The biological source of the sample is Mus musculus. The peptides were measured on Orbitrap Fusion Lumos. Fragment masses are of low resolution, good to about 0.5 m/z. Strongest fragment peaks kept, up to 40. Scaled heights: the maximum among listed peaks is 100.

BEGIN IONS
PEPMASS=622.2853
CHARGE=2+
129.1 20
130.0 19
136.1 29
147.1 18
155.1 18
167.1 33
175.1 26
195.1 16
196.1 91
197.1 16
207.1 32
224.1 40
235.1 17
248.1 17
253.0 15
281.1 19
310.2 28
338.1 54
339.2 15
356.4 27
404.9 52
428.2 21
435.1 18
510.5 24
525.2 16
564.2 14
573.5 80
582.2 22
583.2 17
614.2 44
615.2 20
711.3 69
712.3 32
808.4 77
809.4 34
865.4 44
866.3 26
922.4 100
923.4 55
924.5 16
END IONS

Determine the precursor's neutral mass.
A neutral mass of 1242.556 Da follows from (m/z − 1.00728) × 2.

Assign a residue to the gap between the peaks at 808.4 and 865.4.
The spacing comes out at 57.0. That corresponds to glycine (G), residue mass 57.0.

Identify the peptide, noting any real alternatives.
GS[Phospho]PGGPPPGWVR
How sure: confident, 99%
Close rivals: n/a

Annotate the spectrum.
y1 = 175.1; b3-H3PO4 = 224.1; b4-H3PO4 = 281.1; b5-H3PO4 = 338.1; y6++ = 356.4; y7++ = 404.9; b6-H3PO4 = 435.1; y10++ = 510.5; precursor-H3PO4++ = 573.5; y5 = 614.2; y5 isotope = 615.2; y6 = 711.3; y6 isotope = 712.3; y7 = 808.4; y7 isotope = 809.4; y8 = 865.4; y8 isotope = 866.3; y9 = 922.4; y9 isotope = 923.4